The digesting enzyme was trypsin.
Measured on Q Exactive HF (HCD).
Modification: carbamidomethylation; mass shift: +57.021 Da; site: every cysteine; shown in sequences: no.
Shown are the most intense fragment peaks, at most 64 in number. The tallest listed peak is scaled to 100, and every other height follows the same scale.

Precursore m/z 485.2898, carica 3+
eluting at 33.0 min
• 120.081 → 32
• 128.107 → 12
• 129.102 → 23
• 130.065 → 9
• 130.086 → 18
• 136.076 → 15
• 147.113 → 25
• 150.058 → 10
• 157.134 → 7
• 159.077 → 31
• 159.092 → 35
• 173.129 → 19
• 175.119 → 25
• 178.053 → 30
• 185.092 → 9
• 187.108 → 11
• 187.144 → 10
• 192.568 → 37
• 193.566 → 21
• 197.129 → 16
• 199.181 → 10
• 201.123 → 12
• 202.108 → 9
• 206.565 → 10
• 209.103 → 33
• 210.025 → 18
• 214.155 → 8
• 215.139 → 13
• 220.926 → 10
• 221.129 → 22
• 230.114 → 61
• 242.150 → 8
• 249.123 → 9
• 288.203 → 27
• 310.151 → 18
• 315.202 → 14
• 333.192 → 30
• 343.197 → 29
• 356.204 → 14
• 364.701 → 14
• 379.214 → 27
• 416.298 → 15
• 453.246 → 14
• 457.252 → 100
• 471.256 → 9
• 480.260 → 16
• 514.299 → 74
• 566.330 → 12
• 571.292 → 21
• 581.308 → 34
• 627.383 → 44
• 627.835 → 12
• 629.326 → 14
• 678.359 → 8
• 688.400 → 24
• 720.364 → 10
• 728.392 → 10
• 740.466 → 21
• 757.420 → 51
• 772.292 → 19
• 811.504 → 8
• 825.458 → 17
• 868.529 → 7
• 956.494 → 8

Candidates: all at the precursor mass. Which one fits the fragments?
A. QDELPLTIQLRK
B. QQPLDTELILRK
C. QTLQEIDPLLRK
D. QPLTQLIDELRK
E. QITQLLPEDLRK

Pick E, QITQLLPEDLRK. Matched b and y ions by option: 2 for A, 2 for B, 5 for C, 2 for D and 7 for E.

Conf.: 90%
Peak identities:
m/z 514.299: y4-NH3
m/z 757.420: y6
m/z 343.197: b3
m/z 379.214: y6++
m/z 147.113: y1
m/z 129.102: y1-H2O
m/z 130.086: y1-NH3
m/z 416.298: y3
m/z 315.202: a3
m/z 453.246: b4-H2O
m/z 566.330: b5-H2O
m/z 471.256: b4
m/z 214.155: a2
m/z 242.150: b2
Probable second peptide in the scan: AHTMTDDVTFWK/3 at m/z 484.56, with b2 209.103, b3 310.151, y2 333.192, y3 480.260, y4 581.308, b7 772.292